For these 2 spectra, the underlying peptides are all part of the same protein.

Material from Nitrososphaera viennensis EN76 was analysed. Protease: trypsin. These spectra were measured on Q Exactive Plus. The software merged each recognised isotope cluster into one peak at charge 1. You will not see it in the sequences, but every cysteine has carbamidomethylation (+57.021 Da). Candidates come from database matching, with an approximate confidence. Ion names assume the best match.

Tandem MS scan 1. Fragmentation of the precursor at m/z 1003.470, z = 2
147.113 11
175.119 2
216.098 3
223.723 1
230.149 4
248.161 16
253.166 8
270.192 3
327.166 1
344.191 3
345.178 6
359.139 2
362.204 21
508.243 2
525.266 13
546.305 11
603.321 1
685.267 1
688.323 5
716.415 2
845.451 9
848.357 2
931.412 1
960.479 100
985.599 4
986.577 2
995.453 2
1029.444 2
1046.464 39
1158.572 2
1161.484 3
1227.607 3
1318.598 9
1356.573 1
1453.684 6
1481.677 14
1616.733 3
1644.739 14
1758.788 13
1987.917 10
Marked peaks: y1 (147.113) | y2 (248.161) | y3 (362.204) | y4 (525.266) | y5 (688.323) | y6 (848.357) | y8 (1046.464) | y9 (1161.484) | b2 (270.192) | b4 (546.305) | b5 (603.321) | b6 (716.415) | b7 (845.451) | b8 (960.479) | b10 (1158.572) | b11 (1318.598) | b12 (1481.677) | b13 (1644.739) | b14 (1758.788) | y2-H2O (230.149) | y3-H2O (344.191) | y3-NH3 (345.178) | y4-NH3 (508.243) | y7-H2O (931.412) | y8-NH3 (1029.444) | b2-NH3 (253.166) | a12 (1453.684) | a13 (1616.733) | internal NT (216.098) | internal PTC (359.139) | internal PTCYY (685.267)
Candidate sequences: {"LRFEGIEDPTCYYNTK": "high, 99%"}

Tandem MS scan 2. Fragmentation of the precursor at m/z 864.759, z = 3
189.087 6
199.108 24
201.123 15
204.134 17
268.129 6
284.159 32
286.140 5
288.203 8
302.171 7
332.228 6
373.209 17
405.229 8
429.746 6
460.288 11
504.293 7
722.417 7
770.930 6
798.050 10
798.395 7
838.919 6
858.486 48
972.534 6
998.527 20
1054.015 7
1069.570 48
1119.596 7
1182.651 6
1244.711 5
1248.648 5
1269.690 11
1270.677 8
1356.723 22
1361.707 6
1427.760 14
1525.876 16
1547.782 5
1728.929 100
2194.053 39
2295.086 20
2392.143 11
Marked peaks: y3 (405.229) | y4 (504.293) | y7 (858.486) | y7++ (429.746) | y8 (972.534) | y9 (1119.596) | y10 (1248.648) | y11 (1361.707) | y13 (1547.782) | y14++ (838.919) | y18++ (1054.015) | y19 (2194.053) | y20 (2295.086) | y21 (2392.143) | y21+++ (798.050) | b2 (201.123) | internal SPT-H2O (268.129) | internal SPT (286.140)
Candidate sequences: {"ISPTSSSQQEGELEFNPEKVVMR": "high, 99%"}

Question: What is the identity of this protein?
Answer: Uncharacterized protein (NVIE_026520, A0A060HP90).

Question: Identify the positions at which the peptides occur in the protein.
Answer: ISPTSSSQQEGELEFNPEKVVMR (109-131), LRFEGIEDPTCYYNTK (159-174).

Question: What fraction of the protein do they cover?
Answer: The coverage comes to 39 of 240 residues, or 16%.